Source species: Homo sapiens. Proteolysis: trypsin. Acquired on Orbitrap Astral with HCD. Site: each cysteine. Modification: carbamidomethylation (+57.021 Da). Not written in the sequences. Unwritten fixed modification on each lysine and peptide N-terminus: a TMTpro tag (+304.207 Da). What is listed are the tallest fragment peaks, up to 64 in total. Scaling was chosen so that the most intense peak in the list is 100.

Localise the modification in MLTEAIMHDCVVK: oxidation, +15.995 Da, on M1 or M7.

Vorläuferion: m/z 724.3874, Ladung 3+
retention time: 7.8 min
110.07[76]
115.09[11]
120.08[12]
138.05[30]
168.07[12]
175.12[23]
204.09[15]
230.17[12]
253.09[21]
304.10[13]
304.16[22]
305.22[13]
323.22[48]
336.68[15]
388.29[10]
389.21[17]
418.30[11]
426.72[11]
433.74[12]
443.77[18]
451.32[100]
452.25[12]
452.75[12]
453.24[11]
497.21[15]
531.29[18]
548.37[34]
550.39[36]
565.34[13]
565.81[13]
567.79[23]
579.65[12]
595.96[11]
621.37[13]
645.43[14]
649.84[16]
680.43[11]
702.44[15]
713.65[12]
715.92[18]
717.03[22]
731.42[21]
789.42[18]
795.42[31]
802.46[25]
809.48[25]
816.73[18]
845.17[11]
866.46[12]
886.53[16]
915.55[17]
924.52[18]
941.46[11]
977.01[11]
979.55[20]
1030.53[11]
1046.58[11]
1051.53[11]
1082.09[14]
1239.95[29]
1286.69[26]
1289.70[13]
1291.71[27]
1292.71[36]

Result: site M1, M[Oxidation]LTEAIMHDCVVK. Placement on M1 fits b2 at 565.34, b4 at 795.42 and b6 at 979.55; placement on M7 does not.

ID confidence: confident
Marked peaks: 451.32 is y1; 550.39 is y2; 809.48 is y4; 924.52 is y5; 531.29 is y6^2+; 452.25 is b1; 565.34 is b2; 795.42 is b4; 866.46 is b5; 979.55 is b6; 731.42 is b4-CH4SO; 802.46 is b5-CH4SO; 915.55 is b6-CH4SO; 1046.58 is b7-CH4SO; 110.07 is Imm-H; 305.22 is intact tag